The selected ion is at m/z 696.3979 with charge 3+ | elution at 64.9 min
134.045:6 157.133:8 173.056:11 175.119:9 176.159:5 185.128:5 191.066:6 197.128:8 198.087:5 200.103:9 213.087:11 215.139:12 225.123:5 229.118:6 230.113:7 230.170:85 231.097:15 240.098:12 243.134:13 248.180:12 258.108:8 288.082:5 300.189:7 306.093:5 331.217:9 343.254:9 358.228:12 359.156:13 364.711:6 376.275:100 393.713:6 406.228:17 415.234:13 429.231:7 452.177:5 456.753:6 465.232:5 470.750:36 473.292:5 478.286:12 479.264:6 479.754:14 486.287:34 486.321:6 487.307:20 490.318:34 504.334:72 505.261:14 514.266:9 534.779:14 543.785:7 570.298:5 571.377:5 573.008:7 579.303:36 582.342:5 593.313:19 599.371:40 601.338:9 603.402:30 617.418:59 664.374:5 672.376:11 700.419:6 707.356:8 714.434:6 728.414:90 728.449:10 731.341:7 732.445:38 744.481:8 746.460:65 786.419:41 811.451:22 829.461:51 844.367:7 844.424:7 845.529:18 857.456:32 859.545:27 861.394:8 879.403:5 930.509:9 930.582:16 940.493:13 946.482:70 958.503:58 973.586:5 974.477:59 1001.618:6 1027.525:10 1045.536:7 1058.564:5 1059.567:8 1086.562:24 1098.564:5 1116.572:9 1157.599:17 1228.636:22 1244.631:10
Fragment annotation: 157.133: int. AI-CO, 185.128: int. AI, 200.103: int. QA, 213.087: int. ET-H2O, 215.139: int. LE-CO, 225.123: int. LE-H2O, 230.113: int. EQ-CO, 230.170: intact tag, 231.097: int. ET, 240.098: int. EQ-H2O, 243.134: int. LE, 258.108: int. EQ, 358.228: b1, 359.156: int. TEQ, 376.275: y1, 486.287: b2, 486.321: y2-H2O, 487.307: y2-NH3, 504.334: y2, 571.377: a3, 582.342: b3-NH3, 599.371: b3, 617.418: y3, 700.419: a4, 728.414: b4, 728.449: y4-H2O, 746.460: y4, 811.451: b5-H2O, 829.461: b5, 859.545: y5, 930.509: a6, 930.582: y6, 940.493: b6-H2O, 958.503: b6, 1001.618: y7, 1058.564: a7, 1086.562: b7, 1157.599: b8, 1228.636: b9
First choice: (+229.16)-QQLETEQAAIELQK(+229.16), 0.99
Molecular formula: C85[13C]8H157N21[15N]2O30; Calculated mass: 2086.1676 Da; Error: +2.1 ppm; Share of listed intensity explained: 55%; Bonds covered: 13 of 13; Precursor neutral mass: 2086.172 Da
Probable second peptide in the scan: (+229.16)-LEEAGGATSAQIELNK(+229.16) [z=3] - 490.318: y2, 601.338: b3, 603.402: y3, 672.376: b4, 732.445: y4, 786.419: b6, 845.529: y5, 857.456: b7, 973.586: y6, 1045.536: b9, 1116.572: b10, 1244.631: b11

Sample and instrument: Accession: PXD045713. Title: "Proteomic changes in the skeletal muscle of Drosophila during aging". The origin of the sample is Drosophila melanogaster. Sample conditions: run type: fraction series; strain: w1118; material: thorax (skeletal muscle), male; mixed conditions: age 1 week and 8 weeks; fraction: 6. Digested with trypsin. MS/MS on Orbitrap Fusion, fragmentation by HCD.